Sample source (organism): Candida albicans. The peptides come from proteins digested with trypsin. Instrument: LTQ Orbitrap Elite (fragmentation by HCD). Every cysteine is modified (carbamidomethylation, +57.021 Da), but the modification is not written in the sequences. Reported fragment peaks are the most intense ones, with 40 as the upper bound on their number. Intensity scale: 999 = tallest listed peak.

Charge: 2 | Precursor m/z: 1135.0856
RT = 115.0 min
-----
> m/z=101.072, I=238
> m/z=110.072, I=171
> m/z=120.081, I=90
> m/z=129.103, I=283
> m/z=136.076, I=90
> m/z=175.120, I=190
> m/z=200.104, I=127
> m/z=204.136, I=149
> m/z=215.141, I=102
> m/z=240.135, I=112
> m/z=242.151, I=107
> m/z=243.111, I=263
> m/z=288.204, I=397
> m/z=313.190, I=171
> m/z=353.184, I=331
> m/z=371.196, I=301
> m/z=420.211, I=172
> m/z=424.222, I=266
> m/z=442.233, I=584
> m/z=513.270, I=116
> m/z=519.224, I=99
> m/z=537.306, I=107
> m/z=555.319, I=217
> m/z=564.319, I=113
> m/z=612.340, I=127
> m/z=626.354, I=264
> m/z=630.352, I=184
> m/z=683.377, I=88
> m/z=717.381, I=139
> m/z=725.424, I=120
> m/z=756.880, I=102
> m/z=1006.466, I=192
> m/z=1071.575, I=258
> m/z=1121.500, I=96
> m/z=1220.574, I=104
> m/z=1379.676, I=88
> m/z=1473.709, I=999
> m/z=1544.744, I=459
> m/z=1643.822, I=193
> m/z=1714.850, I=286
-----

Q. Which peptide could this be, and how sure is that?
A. EIQAIAVAPGVVDTEMQNDIR [99%]

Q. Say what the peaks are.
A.
1473.709 → y(13)
442.233 → b(4)
1544.744 → y(14)
288.204 → y(2)
353.184 → b(3)-H2O
371.196 → b(3)
1714.850 → y(16)
424.222 → b(4)-H2O
626.354 → b(6)
243.111 → int(QN)
101.072 → Q immonium
555.319 → b(5)
1643.822 → y(15)
1006.466 → y(8)
175.120 → y(1)
313.190 → int(IQA)
200.104 → int(QA)
725.424 → b(7)
537.306 → b(5)-H2O
242.151 → int(IQ)
1220.574 → y(10)
215.141 → a(2)
1121.500 → y(9)

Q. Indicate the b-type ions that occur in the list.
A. b3, b4, b5, b6 and b7.

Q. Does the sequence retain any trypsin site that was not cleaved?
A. Zero missed sites.